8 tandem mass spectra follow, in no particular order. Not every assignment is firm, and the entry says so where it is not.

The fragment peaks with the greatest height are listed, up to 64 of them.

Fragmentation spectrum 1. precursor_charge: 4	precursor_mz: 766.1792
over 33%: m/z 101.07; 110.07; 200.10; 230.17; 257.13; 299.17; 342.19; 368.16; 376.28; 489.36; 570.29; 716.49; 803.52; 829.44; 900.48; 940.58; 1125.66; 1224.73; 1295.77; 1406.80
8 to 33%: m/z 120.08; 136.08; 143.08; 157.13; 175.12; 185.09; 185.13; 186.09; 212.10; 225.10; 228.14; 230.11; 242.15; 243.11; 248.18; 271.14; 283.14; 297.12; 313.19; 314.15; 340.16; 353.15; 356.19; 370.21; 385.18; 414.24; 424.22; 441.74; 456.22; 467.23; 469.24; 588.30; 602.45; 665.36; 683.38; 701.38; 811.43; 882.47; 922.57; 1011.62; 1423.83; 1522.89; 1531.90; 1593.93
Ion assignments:
376.28 y1
489.36 y2
602.45 y3
716.49 y4
803.52 y5
940.58 y6
1011.62 y7
1125.66 y8
1224.73 y9
1295.77 y10
1423.83 y11
1522.89 y12
1593.93 y13
230.11 b2
588.30 b6
701.38 b7
829.44 b8
900.48 b9
922.57 y6-18
1406.80 y11-17
212.10 b2-18
283.14 b3-18
469.24 b5-18
570.29 b6-18
683.38 b7-18
811.43 b8-18
882.47 b9-18
101.07 a1
143.08 internal-AA
157.13 internal-AI-28
185.13 internal-AI
186.09 internal-NA
200.10 internal-QA
225.10 internal-HS
228.14 internal-VQ
242.15 internal-LQ
243.11 internal-QN
257.13 internal-NAA
271.14 internal-AAQ
299.17 internal-AVQ
313.19 internal-LQA
314.15 internal-AQN
356.19 internal-NAAV
370.21 internal-AAVQ
385.18 internal-AAQN
414.24 internal-TLQA
110.07 immonium H
230.17 intact tag
Candidates: {"QTASVTLQAIAAQNAAVQAVNAHSNILK(+229.16)": "very high"}
Molecular formula: C129[13C]4H226N39[15N]O42; Matched intensity: 82%; Bond coverage: 18 of 27; From protein: MICOS complex subunit MIC60 (IMMT, Q16891)

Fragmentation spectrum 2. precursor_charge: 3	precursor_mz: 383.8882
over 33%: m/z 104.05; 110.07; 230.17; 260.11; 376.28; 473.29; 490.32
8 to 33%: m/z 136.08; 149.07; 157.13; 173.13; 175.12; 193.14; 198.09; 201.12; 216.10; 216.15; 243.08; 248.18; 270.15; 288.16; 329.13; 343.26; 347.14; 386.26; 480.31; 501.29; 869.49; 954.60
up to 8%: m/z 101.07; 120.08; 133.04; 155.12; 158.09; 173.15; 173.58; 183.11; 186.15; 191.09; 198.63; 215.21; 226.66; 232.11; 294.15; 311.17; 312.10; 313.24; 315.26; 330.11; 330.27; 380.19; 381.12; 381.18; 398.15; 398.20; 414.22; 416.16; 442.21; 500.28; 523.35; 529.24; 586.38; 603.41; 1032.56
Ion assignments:
376.28 y1
490.32 y2
603.41 y3
260.11 b2
347.14 b3
473.29 y2-17
586.38 y3-17
243.08 b2-17
329.13 b3-18
330.11 b3-17
442.21 b4-18
529.24 b5-18
232.11 a2
173.13 internal-SL-28
183.11 internal-SL-18
198.09 internal-QS-18
201.12 internal-SL
216.10 internal-QS
270.15 internal-SLS-18
288.16 internal-SLS
101.07 immonium Q
104.05 immonium M
230.17 intact tag
Candidates: {"MQSLSLNK(+229.16)": "very high"}
Molecular formula: C46[13C]4H89N12[15N]O15S; Matched intensity: 60%; Bond coverage: 5 of 7; From protein: 28 kDa heat- and acid-stable phosphoprotein (PDAP1, Q13442)

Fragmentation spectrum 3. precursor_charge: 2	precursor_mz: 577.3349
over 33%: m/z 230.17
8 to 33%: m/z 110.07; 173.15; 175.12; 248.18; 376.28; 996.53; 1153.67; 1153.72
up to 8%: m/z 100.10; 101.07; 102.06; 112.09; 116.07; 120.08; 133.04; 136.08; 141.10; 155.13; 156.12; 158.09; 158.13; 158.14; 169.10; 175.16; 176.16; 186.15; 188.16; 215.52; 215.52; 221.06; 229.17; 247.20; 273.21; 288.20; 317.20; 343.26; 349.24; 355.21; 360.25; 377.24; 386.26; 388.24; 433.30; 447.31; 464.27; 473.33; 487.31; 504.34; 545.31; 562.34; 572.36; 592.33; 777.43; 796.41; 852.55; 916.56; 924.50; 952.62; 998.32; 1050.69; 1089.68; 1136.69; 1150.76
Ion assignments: -
Candidates: no reliable match

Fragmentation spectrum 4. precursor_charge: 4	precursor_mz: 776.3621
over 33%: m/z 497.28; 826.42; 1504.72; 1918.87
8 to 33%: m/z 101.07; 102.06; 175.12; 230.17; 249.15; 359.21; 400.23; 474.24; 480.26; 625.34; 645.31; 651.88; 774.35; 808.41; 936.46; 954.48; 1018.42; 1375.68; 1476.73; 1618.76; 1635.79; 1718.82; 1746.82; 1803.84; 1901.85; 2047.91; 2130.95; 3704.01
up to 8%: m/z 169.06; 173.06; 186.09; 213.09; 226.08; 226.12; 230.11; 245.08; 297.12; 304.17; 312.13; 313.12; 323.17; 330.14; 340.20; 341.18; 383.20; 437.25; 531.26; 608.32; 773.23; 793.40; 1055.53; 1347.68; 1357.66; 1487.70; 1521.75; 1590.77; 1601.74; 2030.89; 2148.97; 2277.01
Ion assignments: -
Candidates: no reliable match

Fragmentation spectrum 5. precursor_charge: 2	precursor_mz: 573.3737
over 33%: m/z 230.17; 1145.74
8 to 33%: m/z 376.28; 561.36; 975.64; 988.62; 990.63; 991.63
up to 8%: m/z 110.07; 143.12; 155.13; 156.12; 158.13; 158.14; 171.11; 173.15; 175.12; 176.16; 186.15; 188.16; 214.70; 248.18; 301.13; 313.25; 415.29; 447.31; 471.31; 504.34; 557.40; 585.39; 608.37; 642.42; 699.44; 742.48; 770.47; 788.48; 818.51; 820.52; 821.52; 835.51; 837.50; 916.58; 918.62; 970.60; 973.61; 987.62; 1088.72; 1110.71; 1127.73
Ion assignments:
376.28 y1
447.31 y2
504.34 y3
561.36 y4
918.62 y5
975.64 y6
1088.72 y7
171.11 b2
585.39 b4
642.42 b5
699.44 b6
770.47 b7
143.12 a2
557.40 a4
742.48 a7
1145.74 prec
230.17 intact tag
Candidates: {"GLGK(+229.16)GGAK(+229.16)": "very high"}
Molecular formula: C45[13C]8H94N12[15N]2O13; Matched intensity: 61%; Bond coverage: 7 of 7

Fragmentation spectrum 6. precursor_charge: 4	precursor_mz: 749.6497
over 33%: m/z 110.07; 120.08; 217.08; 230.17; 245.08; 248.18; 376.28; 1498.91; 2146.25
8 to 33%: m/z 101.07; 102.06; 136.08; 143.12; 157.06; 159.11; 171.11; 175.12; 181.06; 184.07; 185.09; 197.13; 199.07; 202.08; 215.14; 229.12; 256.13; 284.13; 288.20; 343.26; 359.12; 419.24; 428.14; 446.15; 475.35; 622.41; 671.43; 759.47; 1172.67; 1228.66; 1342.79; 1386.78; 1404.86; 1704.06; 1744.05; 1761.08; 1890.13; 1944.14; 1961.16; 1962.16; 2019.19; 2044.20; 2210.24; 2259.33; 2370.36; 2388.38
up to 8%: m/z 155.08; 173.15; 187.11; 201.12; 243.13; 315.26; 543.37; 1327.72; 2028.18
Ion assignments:
175.12 y1
419.24 y3
1704.06 y12
1761.08 y13
1890.13 y14
1961.16 y15
245.08 b2
359.12 b3
446.15 b4
1744.05 y13-17
1944.14 y15-17
2044.20 y16-64
428.14 b4-18
217.08 a2
102.06 immonium E
120.08 immonium F
136.08 immonium Y
230.17 intact tag
1962.16 y15 isotope
Candidates: {"DENSVELTM(+15.99)AEGPYK(+229.16)IILTARPFR": "high"}
Molecular formula: C130[13C]4H216N33[15N]O41S; Matched intensity: 39%; Bond coverage: 9 of 23; From protein: Neutral alpha-glucosidase AB (GANAB, Q14697)

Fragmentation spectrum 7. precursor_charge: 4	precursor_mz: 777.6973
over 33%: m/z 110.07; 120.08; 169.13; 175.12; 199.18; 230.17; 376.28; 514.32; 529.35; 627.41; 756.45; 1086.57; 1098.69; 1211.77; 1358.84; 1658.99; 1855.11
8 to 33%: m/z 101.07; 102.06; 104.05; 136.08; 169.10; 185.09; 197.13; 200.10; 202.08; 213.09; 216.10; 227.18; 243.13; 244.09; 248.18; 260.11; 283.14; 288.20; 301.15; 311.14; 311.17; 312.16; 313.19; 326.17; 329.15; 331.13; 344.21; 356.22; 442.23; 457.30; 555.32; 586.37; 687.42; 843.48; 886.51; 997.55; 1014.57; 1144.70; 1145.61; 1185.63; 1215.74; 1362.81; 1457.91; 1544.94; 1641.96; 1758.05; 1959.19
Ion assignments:
175.12 y1
529.35 y5
1098.69 y8
1211.77 y9
1358.84 y10
1457.91 y11
1544.94 y12
1658.99 y13
1758.05 y14
1855.11 y15
227.18 b2
356.22 b3
555.32 b5
1641.96 y13-17
199.18 a2
202.08 internal-SGG
216.10 internal-ASG
283.14 internal-VNS-18
301.15 internal-VNS
311.14 internal-EAQ-18
311.17 internal-PVN
312.16 internal-VDP
313.19 internal-AQI
329.15 internal-EAQ
442.23 internal-LEAQ
101.07 immonium Q
102.06 immonium E
120.08 immonium F
230.17 intact tag
Candidates: {"LLEAQIASGGVVDPVNSVFLPK(+229.16)DVALAR": "high"}
Molecular formula: C138[13C]4H236N35[15N]O41; Matched intensity: 53%; Bond coverage: 13 of 27; From protein: Desmoplakin (DSP, P15924)

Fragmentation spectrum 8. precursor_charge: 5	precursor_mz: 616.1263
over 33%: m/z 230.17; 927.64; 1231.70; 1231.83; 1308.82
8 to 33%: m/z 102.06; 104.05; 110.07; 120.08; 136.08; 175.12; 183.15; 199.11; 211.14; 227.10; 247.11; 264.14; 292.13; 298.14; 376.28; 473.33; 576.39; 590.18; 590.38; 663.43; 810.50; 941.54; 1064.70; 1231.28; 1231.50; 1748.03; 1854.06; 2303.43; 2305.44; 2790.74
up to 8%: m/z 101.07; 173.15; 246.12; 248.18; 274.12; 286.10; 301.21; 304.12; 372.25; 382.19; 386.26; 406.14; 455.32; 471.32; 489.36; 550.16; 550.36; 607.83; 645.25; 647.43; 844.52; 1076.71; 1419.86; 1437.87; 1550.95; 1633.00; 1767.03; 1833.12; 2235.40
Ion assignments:
376.28 y1
473.33 y2
927.64 y4
1064.70 y5
1308.82 y7
1437.87 y8
1550.95 y9
1767.03 y11
1854.06 y12
645.25 b6
455.32 y2-18
1419.86 y8-18
101.07 a1
286.10 internal-SSE-18
298.14 internal-EAP
304.12 internal-SSE
382.19 internal-PFH
102.06 immonium E
110.07 immonium H
120.08 immonium F
230.17 intact tag
Candidates: {"QDGSQEAPEAPLSSELEPFHPK(+229.16)PK(+229.16)": "high"}
Molecular formula: C131[13C]8H216N32[15N]2O44; Matched intensity: 40%; Bond coverage: 10 of 23; From protein: Mediator of DNA damage checkpoint protein 1 (MDC1, Q14676)

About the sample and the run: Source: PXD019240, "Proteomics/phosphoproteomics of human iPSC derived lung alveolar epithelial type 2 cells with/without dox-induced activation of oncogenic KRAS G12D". The sample comes from Homo sapiens. For digestion, trypsin was used. Recorded on Q Exactive HF-X. Charge deconvolution was applied to those fragments whose charge was readable.